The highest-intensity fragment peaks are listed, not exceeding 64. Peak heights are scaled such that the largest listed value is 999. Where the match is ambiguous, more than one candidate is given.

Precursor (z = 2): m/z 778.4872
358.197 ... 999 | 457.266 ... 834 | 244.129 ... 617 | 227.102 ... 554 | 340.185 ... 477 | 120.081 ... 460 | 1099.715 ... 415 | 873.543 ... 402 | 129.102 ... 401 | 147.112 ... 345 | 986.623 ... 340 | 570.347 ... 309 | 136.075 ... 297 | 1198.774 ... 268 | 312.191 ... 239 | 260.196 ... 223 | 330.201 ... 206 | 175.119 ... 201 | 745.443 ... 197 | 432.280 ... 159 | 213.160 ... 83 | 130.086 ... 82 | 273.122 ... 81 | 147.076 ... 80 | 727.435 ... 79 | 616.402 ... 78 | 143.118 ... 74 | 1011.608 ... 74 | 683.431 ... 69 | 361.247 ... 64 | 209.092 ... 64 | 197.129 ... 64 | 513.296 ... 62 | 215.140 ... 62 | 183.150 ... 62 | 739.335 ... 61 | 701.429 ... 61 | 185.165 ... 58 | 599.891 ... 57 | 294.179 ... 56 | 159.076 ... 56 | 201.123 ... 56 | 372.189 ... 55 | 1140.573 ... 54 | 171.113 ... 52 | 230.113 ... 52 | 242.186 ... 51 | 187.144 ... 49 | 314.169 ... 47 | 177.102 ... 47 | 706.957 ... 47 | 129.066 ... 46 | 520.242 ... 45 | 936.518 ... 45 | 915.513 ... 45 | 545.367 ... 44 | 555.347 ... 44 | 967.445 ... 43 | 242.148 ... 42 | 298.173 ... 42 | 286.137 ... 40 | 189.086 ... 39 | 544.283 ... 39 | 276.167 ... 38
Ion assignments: 358.197 -> b_3, 457.266 -> b_4, 227.102 -> b_2-H2O, 340.185 -> b_3-H2O, 1099.715 -> y_10, 873.543 -> y_8, 129.102 -> y_1-H2O, 147.112 -> y_1, 986.623 -> y_9, 570.347 -> b_5, 1198.774 -> y_11, 260.196 -> y_2, 330.201 -> a_3, 745.443 -> y_7, 432.280 -> y_4, 213.160 -> IV internal, 130.086 -> y_1-NH3, 727.435 -> y_7-H2O, 616.402 -> y_6, 1011.608 -> b_9, 683.431 -> b_6, 361.247 -> y_3, 197.129 -> TI-H2O internal, 215.140 -> TI internal, 185.165 -> IV-CO internal, 599.891 -> y_11++, 242.186 -> y_2-H2O, 187.144 -> TI-CO internal, 314.169 -> EAI internal, 706.957 -> y_13++, 545.367 -> y_5
Interpretation: [Acetyl]-TTIVLIKEAIATLK
Reliability: 0.99
Modified residues: acetylation on the N-terminus
Elemental formula: C72H130N16O21
Monoisotopic mass: 1554.9596 Da
Intensity explained: 68%
Bonds covered: 12 of 13
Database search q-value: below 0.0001
Source protein: H15 domain-containing protein (PTTT1_LOCUS48567, A0A8J9SW68)
Location: 2-15
Species: Phaeodactylum tricornutum
Neutral mass: 1554.960 Da

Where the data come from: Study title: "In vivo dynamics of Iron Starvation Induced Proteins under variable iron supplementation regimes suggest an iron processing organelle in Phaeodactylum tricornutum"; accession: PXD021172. Organism: Phaeodactylum tricornutum. Experimental condition: material: cells. Proteolysis was carried out with trypsin. Run on Q Exactive Plus.